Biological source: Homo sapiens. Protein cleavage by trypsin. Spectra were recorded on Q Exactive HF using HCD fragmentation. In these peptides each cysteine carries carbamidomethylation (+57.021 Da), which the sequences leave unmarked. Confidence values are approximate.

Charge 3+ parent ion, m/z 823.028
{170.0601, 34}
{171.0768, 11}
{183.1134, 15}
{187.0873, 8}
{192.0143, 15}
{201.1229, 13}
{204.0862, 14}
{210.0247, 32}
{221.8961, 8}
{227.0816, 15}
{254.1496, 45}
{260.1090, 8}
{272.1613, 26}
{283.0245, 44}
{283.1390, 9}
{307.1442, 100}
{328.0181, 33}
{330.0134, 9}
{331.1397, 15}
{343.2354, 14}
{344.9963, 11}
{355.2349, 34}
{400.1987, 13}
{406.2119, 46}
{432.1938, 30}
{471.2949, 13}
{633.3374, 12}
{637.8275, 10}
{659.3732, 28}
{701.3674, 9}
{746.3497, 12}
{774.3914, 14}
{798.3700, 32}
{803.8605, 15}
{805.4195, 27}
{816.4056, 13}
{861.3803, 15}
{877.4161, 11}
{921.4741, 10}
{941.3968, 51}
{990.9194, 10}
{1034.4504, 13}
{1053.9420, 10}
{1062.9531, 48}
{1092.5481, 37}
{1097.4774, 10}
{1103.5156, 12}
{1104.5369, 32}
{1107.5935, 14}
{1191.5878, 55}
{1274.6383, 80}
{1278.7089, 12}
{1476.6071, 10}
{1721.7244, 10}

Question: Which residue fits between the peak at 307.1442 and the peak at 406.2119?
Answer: Gap of 99.0677 observed, consistent with residue mass 99.0684 for valine (V).

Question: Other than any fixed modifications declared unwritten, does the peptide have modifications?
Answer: No, there is none to report.

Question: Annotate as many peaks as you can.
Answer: 307.1442 (y2) | 406.2119 (y3) | 633.3374 (y5) | 877.4161 (y7) | 1191.5878 (y10) | 746.3497 (y12(2+)) | 803.8605 (y13(2+)) | 1721.7244 (y14) | 861.3803 (y14(2+)) | 941.3968 (y15(2+)) | 990.9194 (y16(2+)) | 1034.4504 (y17(2+)) | 1062.9531 (y18(2+)) | 400.1987 (b4) | 1053.9420 (y18-18(2+)) | 331.1397 (WGS internal)

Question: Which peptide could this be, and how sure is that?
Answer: GVWGSVCDDNWGEKEDQVVCK (secure)

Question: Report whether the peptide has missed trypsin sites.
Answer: 1 left uncut: after K14.